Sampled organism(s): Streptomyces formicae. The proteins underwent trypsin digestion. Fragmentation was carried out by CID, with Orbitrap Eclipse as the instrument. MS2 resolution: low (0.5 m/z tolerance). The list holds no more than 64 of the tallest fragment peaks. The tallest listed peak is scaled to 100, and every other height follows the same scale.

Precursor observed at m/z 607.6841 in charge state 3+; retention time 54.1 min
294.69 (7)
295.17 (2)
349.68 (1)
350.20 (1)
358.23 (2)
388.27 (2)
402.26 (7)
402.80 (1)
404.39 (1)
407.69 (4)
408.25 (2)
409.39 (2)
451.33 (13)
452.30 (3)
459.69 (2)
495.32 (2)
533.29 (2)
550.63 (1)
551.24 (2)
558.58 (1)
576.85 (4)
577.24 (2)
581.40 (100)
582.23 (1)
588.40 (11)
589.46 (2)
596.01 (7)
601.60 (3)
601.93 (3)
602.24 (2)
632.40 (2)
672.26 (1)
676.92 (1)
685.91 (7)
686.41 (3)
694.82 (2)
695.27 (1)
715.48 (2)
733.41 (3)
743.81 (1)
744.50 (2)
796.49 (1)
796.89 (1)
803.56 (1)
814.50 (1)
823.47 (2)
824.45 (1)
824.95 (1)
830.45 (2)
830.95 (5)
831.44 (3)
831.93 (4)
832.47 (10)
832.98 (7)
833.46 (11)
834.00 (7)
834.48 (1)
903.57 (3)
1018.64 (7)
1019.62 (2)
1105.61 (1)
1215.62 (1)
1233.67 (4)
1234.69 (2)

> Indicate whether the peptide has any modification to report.
Yes, report a TMTpro tag on the N-terminus and a TMTpro tag on K11.

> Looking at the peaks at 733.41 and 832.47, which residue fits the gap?
The gap amounts to 99.06; the matching residue is valine (V) at residue mass 99.07.

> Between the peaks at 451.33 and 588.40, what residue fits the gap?
The two peaks differ by 137.07; this matches histidine (H), residue mass 137.06.

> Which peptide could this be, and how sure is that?
[TMTpro]-VEVTVADSQHK[TMTpro] - 99%

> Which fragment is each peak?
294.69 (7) [y2 2+]
295.17 (2) [?]
349.68 (1) [?]
350.20 (1) [?]
358.23 (2) [?]
388.27 (2) [?]
402.26 (7) [y4 2+]
402.80 (1) [?]
404.39 (1) [?]
407.69 (4) [?]
408.25 (2) [?]
409.39 (2) [?]
451.33 (13) [y1]
452.30 (3) [?]
459.69 (2) [y5 2+]
495.32 (2) [?]
533.29 (2) [?]
550.63 (1) [?]
551.24 (2) [?]
558.58 (1) [?]
576.85 (4) [?]
577.24 (2) [?]
581.40 (100) [?]
582.23 (1) [?]
588.40 (11) [y2]
589.46 (2) [y2 13C]
596.01 (7) [?]
601.60 (3) [?]
601.93 (3) [?]
602.24 (2) [?]
632.40 (2) [b3]
672.26 (1) [?]
676.92 (1) [?]
685.91 (7) [b10 2+]
686.41 (3) [?]
694.82 (2) [?]
695.27 (1) [?]
715.48 (2) [b4-H2O]
733.41 (3) [b4]
743.81 (1) [?]
744.50 (2) [?]
796.49 (1) [?]
796.89 (1) [?]
803.56 (1) [?]
814.50 (1) [?]
823.47 (2) [?]
824.45 (1) [?]
824.95 (1) [?]
830.45 (2) [?]
830.95 (5) [?]
831.44 (3) [?]
831.93 (4) [?]
832.47 (10) [b5]
832.98 (7) [?]
833.46 (11) [?]
834.00 (7) [?]
834.48 (1) [?]
903.57 (3) [b6]
1018.64 (7) [b7]
1019.62 (2) [b7 13C]
1105.61 (1) [b8]
1215.62 (1) [?]
1233.67 (4) [b9]
1234.69 (2) [b9 13C]

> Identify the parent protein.
Inosine-5'-monophosphate dehydrogenase (KY5_4859, A0A291QED8), residues 379 to 389; number of other genes with the same peptide: 1.

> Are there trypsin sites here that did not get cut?
None.

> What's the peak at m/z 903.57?
m/z 903.57 is assigned as b6, that is, the first 6 residues (VEVTVA), charge 1+.

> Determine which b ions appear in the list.
b3, b4, b5, b6, b7, b8, b9 and b10.